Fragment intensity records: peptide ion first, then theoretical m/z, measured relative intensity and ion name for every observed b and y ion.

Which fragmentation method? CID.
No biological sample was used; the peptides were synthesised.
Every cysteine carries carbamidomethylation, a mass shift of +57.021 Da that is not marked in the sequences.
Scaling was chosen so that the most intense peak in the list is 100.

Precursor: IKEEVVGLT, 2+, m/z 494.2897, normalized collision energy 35
[233.150, 6] [y2] [242.186, 11] [b2] [290.171, 16] [y3] [349.708, 2] [b6++] [371.229, 16] [b3] [378.219, 5] [b7++] [389.239, 36] [y4] [434.761, 39] [b8++]
[437.748, 12] [y8++] [488.308, 35] [y5] [500.271, 1] [b4] [599.340, 51] [b5] [617.350, 6] [y6] [698.408, 100] [b6] [746.393, 22] [y7] [755.430, 15] [b7]
[868.514, 88] [b8] [874.488, 6] [y8]

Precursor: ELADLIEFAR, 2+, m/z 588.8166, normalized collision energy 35
[175.119, 1] [y1] [243.134, 4] [b2] [246.156, 7] [y2] [314.171, 2] [b3] [393.224, 31] [y3] [429.198, 3] [b4] [432.235, 1] [y7++] [467.753, 5] [y8++]
[522.267, 100] [y4] [524.295, 52] [y9++] [542.282, 11] [b5] [635.351, 65] [y5] [655.366, 11] [b6] [748.435, 24] [y6] [784.409, 5] [b7] [863.462, 16] [y7]
[931.477, 3] [b8] [934.499, 18] [y8] [1002.514, 2] [b9]

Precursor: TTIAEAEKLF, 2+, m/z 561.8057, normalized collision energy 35
[166.086, 16] [y1] [203.103, 6] [b2] [279.170, 16] [y2] [316.187, 5] [b3] [368.697, 3] [y6++] [387.224, 10] [b4] [407.265, 12] [y3] [422.724, 17] [b8++]
[460.758, 11] [y8++] [479.266, 21] [b9++] [511.282, 1] [y9++] [516.266, 11] [b5] [536.308, 15] [y4] [587.304, 5] [b6] [607.345, 24] [y5] [716.346, 15] [b7]
[736.388, 26] [y6] [807.425, 38] [y7] [844.441, 43] [b8] [920.509, 21] [y8] [957.525, 100] [b9]

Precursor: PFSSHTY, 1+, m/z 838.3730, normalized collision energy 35
[332.160, 4] [b3] [419.193, 2] [b4] [420.188, 19] [y3] [507.220, 9] [y4] [556.251, 100] [b5] [594.252, 28] [y5] [657.299, 53] [b6] [741.320, 11] [y6]

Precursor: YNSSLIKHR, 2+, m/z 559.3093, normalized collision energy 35
[175.119, 27] [y1] [277.182, 6] [y4++] [278.114, 36] [b2] [312.178, 85] [y2] [333.724, 4] [y5++] [365.146, 12] [b3] [377.240, 9] [y6++] [403.724, 6] [b7++]
[420.756, 82] [y7++] [440.273, 100] [y3] [452.178, 5] [b4] [477.778, 56] [y8++] [553.357, 69] [y4] [565.262, 6] [b5] [666.441, 44] [y5] [678.346, 19] [b6]
[753.473, 55] [y6] [806.441, 15] [b7] [840.505, 87] [y7] [943.500, 6] [b8] [954.548, 6] [y8]

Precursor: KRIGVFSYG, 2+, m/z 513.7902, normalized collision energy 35
[239.103, 40] [y2] [285.203, 10] [b2] [326.135, 9] [y3] [351.227, 8] [b6++] [394.742, 12] [b7++] [398.287, 7] [b3] [449.743, 2] [y8++] [455.309, 5] [b4]
[473.203, 10] [y4] [476.274, 100] [b8++] [554.377, 35] [b5] [701.446, 51] [b6] [742.377, 8] [y7] [788.478, 28] [b7] [898.478, 8] [y8]